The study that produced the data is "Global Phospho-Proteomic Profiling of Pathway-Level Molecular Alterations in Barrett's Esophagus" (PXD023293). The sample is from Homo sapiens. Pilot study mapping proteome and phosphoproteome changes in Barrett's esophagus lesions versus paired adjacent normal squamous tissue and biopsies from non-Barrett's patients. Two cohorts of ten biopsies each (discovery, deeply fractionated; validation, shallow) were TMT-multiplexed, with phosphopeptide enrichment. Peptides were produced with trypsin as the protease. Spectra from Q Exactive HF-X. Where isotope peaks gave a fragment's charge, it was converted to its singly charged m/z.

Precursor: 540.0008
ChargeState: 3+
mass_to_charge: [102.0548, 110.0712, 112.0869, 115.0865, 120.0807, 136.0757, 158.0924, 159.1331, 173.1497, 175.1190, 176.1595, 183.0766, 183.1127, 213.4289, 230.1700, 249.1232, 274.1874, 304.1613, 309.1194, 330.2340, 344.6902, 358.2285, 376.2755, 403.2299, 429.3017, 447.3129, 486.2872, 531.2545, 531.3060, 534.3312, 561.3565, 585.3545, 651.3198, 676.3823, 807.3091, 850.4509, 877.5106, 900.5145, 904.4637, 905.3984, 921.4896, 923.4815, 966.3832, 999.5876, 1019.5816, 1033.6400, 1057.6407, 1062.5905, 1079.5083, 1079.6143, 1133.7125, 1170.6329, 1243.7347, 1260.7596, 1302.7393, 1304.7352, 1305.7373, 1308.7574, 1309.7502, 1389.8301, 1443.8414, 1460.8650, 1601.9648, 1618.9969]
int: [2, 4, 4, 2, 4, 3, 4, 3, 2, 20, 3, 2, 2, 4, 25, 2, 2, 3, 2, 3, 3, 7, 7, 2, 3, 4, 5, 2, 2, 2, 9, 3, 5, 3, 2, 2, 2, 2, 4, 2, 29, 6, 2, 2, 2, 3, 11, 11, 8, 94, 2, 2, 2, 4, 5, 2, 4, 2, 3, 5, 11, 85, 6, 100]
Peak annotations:
ion	m/z
y1+ +K[+229.1629]	376.2755
y2+ +A	447.3129
y3+ +N	561.3565
y4+ +D	676.3823
y5+ +K[+229.1629]	1033.6400
y7+ +QV	1260.7596
b1+ +[+229.1629]-Q	358.2285
b2+ +Q	486.2872
b3+ +V	585.3545
b5+ +K[+229.1629]D	1057.6407
y2-H2O+	429.3017
y7-NH3+	1243.7347
a1+	330.2340
tag ion	230.1700
Putative peptide: [+229.1629]-QQVK[+229.1629]DNAK[+229.1629]
Match confidence: fairly high
Alternatives: none in contention
PTMs: a TMT 6/10/11-plex tag on the N-terminus, a TMT 6/10/11-plex tag on K4 and a TMT 6/10/11-plex tag on K8
Share of listed intensity explained: 16%
Bonds covered: 7 of 7
Organism: Homo sapiens
Observed mass: 1616.981 Da
Order not fixed by the main ion series: none